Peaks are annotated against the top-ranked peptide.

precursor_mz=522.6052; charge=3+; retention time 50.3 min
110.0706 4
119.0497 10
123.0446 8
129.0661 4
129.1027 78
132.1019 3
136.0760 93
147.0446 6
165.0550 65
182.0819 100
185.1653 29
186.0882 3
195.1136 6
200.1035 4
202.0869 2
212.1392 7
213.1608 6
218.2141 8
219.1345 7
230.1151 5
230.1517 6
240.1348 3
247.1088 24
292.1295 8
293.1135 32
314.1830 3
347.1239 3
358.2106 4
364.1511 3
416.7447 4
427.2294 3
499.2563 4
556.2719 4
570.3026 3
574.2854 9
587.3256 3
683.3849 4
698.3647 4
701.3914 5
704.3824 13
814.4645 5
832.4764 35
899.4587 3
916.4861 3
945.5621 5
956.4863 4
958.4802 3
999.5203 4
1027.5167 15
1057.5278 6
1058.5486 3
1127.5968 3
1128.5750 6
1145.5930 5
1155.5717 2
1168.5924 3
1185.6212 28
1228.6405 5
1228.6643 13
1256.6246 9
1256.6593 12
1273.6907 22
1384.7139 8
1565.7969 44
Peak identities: y1 at 182.0819 | b2 at 230.1517 | b3 at 358.2106 | b5 at 574.2854 | b8 at 958.4802 | b10 at 1185.6212 | b11 at 1256.6593 | b12 at 1384.7139 | y2-H2O at 292.1295 | y2-NH3 at 293.1135 | y3-NH3 at 364.1511 | b2-H2O at 212.1392 | b4-H2O at 427.2294 | b5-H2O at 556.2719 | b10-NH3 at 1168.5924 | a11 at 1228.6643 | precursor at 1565.7969 | Y immonium at 136.0760
Ranking:
1) KTQSELDRINAQY - 99%
Mods: none | Formula: C66H108N20O24 | Theoretical neutral mass: 1564.7845 Da | Share of listed intensity explained: 46% | Protein: HAUS augmin-like complex subunit 4 (HAUS4, Q9H6D7) | Protein's organism: Homo sapiens | Precursor neutral mass: 1564.794 Da

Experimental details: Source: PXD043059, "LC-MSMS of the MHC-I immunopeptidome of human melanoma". Species sampled: Homo sapiens. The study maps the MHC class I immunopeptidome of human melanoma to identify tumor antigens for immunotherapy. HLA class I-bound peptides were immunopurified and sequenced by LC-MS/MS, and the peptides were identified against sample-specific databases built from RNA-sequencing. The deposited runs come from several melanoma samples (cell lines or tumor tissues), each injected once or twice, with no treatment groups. The sample: extract: MHC class I immunoprecipitated peptides. Was there a digestion step? No, the peptides were measured without protease treatment. MS/MS acquired on orbitrap.